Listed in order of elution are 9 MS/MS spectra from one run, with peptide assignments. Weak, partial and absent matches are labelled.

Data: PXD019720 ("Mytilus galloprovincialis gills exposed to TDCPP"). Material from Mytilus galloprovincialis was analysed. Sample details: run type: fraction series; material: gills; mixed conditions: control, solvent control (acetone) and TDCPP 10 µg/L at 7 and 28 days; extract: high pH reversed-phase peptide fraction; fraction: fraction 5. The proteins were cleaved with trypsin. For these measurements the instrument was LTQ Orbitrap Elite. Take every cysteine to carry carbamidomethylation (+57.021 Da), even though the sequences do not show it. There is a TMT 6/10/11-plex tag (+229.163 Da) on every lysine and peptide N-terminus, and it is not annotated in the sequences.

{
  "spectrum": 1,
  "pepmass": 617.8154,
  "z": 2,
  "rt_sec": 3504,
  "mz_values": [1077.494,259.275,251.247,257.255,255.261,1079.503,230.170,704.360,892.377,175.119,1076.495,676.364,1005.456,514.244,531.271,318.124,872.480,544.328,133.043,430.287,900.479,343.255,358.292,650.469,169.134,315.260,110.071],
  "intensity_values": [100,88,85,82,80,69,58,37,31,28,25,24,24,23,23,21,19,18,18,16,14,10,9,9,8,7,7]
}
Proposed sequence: LSNCPVCR (95%)
Precursor mass error: +0.1 ppm
Share of listed intensity explained: 37%
Protein match: Baculoviral IAP repeat-containing protein 7/8 (MGAL_10B075667, A0A8B6HNS7)
Position in protein: 339-346
Measured neutral mass: 1233.616 Da
Matched peaks: 175.12 [y1]; 531.27 [y4]; 892.38 [y7]; 343.26 [b1]; 430.29 [b2]; 544.33 [b3]; 704.36 [b4]; 900.48 [b6]; 318.12 [y2-NH3]; 514.24 [y4-NH3]; 315.26 [a1]; 676.36 [a4]; 872.48 [a6]; 133.04 [immonium C(cam)]; 230.17 [whole tag]

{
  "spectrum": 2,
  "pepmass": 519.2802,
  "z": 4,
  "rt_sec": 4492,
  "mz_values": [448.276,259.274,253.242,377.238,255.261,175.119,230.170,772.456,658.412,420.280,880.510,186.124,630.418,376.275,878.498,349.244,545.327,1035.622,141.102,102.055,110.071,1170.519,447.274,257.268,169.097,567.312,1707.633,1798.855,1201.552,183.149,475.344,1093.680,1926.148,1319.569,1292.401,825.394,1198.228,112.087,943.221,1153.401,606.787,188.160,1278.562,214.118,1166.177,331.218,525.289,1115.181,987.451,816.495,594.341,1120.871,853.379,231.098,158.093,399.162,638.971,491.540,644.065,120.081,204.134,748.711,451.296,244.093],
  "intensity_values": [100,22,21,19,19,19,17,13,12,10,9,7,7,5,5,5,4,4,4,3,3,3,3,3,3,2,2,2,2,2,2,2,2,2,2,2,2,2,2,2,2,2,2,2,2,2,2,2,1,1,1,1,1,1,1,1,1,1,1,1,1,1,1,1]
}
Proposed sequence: FAPINVENTEENRRR (85%) or anything else (15%)
Precursor mass error: -0.1 ppm
Share of listed intensity explained: 61%
Measured neutral mass: 2073.092 Da
Matched peaks: 175.12 [y1]; 331.22 [y2]; 377.24 [b1]; 448.28 [b2]; 545.33 [b3]; 658.41 [b4]; 772.46 [b5]; 158.09 [y1-NH3]; 349.24 [a1]; 420.28 [a2]; 630.42 [a4]; 141.10 [internal-AP-CO]; 169.10 [internal-AP]; 186.12 [internal-NV-CO]; 214.12 [internal-NV]; 231.10 [internal-TE]; 244.09 [internal-EN]; 102.06 [immonium E]; 112.09 [immonium R-NH3]; 120.08 [immonium F]; 230.17 [whole tag]

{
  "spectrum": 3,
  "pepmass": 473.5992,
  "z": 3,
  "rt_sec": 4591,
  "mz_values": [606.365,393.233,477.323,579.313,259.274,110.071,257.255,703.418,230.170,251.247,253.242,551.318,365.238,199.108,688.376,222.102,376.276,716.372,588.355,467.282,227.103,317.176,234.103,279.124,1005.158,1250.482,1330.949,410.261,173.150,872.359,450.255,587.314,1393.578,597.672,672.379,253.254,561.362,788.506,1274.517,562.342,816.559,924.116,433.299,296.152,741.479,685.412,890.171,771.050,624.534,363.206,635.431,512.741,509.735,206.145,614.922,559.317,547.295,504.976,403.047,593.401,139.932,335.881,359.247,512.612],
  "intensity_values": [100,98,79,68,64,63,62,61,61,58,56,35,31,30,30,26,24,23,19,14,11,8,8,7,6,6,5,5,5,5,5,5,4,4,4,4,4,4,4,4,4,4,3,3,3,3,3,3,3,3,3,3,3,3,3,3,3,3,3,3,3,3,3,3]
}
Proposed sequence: YWHPETK (95%)
Precursor mass error: -0.1 ppm
Share of listed intensity explained: 63%
Protein match: aspartate transaminase (MGAL_10B042773, A0A8B6GLQ5)
Position in protein: 154-160
Measured neutral mass: 1417.776 Da
Matched peaks: 376.28 [y1]; 477.32 [y2]; 606.37 [y3]; 703.42 [y4]; 393.23 [b1]; 579.31 [b2]; 716.37 [b3]; 359.25 [y1-NH3]; 588.36 [y3-H2O]; 685.41 [y4-H2O]; 365.24 [a1]; 551.32 [a2]; 688.38 [a3]; 199.11 [internal-PE-CO]; 227.10 [internal-PE]; 110.07 [immonium H]; 230.17 [whole tag]

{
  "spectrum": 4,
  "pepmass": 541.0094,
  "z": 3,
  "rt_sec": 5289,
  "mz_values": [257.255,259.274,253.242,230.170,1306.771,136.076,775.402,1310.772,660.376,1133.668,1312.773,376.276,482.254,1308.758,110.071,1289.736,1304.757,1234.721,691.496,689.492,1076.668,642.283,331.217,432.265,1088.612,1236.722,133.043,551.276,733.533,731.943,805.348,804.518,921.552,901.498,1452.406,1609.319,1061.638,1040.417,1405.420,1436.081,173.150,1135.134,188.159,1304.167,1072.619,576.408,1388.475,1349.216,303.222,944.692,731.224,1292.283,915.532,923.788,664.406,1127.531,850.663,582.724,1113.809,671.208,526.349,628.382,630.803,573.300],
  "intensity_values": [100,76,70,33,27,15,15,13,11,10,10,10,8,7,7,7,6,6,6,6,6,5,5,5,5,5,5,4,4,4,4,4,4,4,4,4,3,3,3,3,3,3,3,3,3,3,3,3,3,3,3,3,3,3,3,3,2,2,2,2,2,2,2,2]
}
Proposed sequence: TTIDDIKK (90%)
Precursor mass error: -0.2 ppm
Share of listed intensity explained: 16%
Measured neutral mass: 1620.006 Da
Matched peaks: 376.28 [y1]; 733.53 [y2]; 1076.67 [y5]; 331.22 [b1]; 432.27 [b2]; 660.38 [b4]; 775.40 [b5]; 303.22 [a1]; 230.17 [whole tag]

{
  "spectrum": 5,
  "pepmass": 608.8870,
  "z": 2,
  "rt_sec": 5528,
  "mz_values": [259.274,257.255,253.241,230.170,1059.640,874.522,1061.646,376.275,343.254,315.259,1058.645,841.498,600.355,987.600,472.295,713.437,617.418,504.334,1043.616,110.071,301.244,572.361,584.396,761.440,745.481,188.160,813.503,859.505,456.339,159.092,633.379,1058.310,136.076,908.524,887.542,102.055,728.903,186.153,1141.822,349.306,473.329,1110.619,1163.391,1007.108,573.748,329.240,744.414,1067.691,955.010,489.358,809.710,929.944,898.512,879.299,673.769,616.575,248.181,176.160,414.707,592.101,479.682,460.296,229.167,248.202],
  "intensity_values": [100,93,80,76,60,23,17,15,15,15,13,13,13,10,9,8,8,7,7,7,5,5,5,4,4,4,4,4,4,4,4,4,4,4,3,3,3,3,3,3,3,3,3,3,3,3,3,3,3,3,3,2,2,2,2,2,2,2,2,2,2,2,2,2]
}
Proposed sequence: LEQLGAK (55%) or anything else (45%)
Measured neutral mass: 1215.759 Da
Matched peaks: 376.28 [y1]; 504.33 [y3]; 617.42 [y4]; 745.48 [y5]; 874.52 [y6]; 343.25 [b1]; 472.30 [b2]; 600.36 [b3]; 713.44 [b4]; 841.50 [b6]; 315.26 [a1]; 572.36 [a3]; 813.50 [a6]; 102.06 [immonium E]; 230.17 [whole tag]

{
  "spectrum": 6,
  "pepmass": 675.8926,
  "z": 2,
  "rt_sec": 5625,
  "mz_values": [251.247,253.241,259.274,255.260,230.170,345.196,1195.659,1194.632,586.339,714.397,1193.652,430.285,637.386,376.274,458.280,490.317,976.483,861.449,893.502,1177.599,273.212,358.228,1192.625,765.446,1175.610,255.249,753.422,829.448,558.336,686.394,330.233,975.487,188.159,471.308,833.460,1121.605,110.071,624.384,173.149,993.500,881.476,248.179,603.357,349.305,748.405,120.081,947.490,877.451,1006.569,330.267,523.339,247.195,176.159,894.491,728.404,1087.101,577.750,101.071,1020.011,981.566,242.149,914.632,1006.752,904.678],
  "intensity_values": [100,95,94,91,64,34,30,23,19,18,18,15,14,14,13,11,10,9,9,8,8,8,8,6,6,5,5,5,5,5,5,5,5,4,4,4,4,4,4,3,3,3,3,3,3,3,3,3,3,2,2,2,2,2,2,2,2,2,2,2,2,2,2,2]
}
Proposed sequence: not identified
Measured neutral mass: 1349.771 Da

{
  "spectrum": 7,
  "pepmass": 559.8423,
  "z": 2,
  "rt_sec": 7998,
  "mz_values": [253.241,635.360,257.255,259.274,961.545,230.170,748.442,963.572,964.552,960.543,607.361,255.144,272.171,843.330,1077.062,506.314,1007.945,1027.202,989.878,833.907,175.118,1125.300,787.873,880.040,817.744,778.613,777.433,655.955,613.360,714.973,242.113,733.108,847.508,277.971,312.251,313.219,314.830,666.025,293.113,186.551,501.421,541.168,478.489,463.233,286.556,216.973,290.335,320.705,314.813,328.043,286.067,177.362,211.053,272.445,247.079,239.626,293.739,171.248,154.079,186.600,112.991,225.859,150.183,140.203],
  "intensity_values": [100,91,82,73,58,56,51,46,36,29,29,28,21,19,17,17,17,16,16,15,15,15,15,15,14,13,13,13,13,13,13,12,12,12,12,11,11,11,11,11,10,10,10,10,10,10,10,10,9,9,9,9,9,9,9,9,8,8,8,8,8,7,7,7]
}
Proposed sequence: LYELVPR (50%) or anything else (50%)
Measured neutral mass: 1117.670 Da
Matched peaks: 175.12 [y1]; 272.17 [y2]; 613.36 [y5]; 506.31 [b2]; 635.36 [b3]; 748.44 [b4]; 847.51 [b5]; 255.14 [y2-NH3]; 607.36 [a3]; 230.17 [whole tag]

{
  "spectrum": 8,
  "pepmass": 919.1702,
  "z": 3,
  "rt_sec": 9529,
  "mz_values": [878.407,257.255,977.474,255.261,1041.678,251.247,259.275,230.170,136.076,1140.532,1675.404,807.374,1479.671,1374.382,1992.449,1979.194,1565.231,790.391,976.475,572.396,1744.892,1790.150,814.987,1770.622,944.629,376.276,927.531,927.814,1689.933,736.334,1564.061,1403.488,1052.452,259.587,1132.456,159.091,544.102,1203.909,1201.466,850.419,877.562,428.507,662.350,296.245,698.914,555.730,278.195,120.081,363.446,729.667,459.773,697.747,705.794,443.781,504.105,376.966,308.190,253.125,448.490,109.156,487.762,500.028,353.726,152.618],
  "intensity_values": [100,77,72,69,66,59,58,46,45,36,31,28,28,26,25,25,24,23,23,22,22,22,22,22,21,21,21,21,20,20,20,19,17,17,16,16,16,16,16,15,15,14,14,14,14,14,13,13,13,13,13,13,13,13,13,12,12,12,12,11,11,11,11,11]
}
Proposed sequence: DFEDAAVYEFAVQPPNKK (90%)
Precursor mass error: +1.8 ppm
Share of listed intensity explained: 31%
Protein match: VWFA domain-containing protein (MGAL_10B022924, A0A8B6HIP6)
Position in protein: 584-601
Measured neutral mass: 2754.489 Da
Matched peaks: 376.28 [y1]; 944.63 [y4]; 1041.68 [y5]; 736.33 [b4]; 807.37 [b5]; 878.41 [b6]; 977.47 [b7]; 1140.53 [b8]; 850.42 [a6]; 120.08 [immonium F]; 136.08 [immonium Y]; 230.17 [whole tag]

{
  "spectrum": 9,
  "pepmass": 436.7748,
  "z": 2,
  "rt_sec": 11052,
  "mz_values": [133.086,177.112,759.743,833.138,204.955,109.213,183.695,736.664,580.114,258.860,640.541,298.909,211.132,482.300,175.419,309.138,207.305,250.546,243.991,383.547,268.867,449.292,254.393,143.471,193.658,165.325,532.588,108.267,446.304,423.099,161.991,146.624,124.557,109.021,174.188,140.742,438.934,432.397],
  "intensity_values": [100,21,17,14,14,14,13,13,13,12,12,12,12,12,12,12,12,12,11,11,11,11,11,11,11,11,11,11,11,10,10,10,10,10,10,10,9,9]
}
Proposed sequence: none found
Measured neutral mass: 871.535 Da